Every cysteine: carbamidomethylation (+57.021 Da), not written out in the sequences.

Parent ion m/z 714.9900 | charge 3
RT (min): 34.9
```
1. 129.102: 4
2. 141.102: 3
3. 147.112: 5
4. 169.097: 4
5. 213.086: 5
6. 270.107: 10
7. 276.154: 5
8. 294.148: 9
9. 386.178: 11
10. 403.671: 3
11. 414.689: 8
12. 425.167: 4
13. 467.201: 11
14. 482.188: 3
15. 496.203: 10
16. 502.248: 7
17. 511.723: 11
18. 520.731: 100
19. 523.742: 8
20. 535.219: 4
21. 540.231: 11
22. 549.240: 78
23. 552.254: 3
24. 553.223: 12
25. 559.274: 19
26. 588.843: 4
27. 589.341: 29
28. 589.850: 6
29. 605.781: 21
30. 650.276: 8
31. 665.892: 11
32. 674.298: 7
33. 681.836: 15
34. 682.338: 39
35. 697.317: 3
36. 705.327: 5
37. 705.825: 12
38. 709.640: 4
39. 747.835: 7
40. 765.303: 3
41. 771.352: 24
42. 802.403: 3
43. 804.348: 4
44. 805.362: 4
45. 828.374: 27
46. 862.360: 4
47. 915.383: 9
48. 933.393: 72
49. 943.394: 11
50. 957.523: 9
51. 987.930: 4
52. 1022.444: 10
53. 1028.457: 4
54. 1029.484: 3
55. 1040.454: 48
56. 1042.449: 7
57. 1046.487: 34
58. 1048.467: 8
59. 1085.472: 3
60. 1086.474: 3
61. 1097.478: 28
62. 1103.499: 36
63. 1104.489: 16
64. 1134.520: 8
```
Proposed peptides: {"APPDDGPPGELGPDGPDGPEEK": 0.99}
Modifications: none
Formula: C91H135N23O37
Mass error: +4.3 ppm
Matched intensity: 74%
Backbone bonds with an ion: 16 of 21
From protein: U1 small nuclear ribonucleoprotein 70 kDa (SNRNP70, P08621)
Peak identities: y10 2+ = 520.731 | y11 2+ = 549.240 | b10 = 933.393 | y10 = 1040.454 | b12 = 1103.499 | b11 = 1046.487 | y11 = 1097.478 | y8 = 828.374 | y7 = 771.352 | y12 2+ = 605.781 | y5 = 559.274 | b6 = 553.223 | y11-H2O 2+ = 540.231 | y7 2+ = 386.178 | y10-H2O 2+ = 511.723 | y9 = 943.394 | b5 = 496.203 | y10-H2O = 1022.444 | internal DGP = 270.107 | b10-H2O = 915.383 | b7 = 650.276 | y8 2+ = 414.689 | y6 = 674.298 | y4 = 502.248 | y2 = 276.154 | y1 = 147.112 | internal PD = 213.086 | b11-H2O = 1028.457 | b9 = 804.348 | b2 = 169.097 | internal PPDD = 425.167 | y1-H2O = 129.102 | b6-H2O = 535.219 | y20 2+ = 987.930 | internal PPDDG = 482.188 | a2 = 141.102 | b12-H2O isotope = 1086.474 | b12-H2O = 1085.472

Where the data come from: Derived from Homo sapiens. For these spectra the fragmentation method was HCD.